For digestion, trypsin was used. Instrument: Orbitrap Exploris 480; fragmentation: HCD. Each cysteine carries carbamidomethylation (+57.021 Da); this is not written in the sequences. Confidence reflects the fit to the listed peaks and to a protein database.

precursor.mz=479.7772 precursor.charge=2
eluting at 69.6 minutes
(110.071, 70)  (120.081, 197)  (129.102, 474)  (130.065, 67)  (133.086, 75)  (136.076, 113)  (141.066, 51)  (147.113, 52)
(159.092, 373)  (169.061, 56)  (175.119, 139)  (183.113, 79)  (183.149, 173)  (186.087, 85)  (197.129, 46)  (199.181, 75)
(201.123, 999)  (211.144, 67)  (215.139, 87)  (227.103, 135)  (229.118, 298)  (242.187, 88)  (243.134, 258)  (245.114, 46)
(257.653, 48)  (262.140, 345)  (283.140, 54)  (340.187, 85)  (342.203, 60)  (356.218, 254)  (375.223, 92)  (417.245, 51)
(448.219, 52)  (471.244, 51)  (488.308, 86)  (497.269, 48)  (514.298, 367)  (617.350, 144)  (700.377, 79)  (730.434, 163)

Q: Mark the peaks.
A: 262.140 y2 +KD, 375.223 y3 +I, 488.308 y4 +L, 617.350 y5 +E, 730.434 y6 +L, 229.118 b2 +DL, 342.203 b3 +L, 471.244 b4 +E, 245.114 y2-NH3, 201.123 a2, 356.218 internal-LLE

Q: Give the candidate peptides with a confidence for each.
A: DLLELIKD, almost certain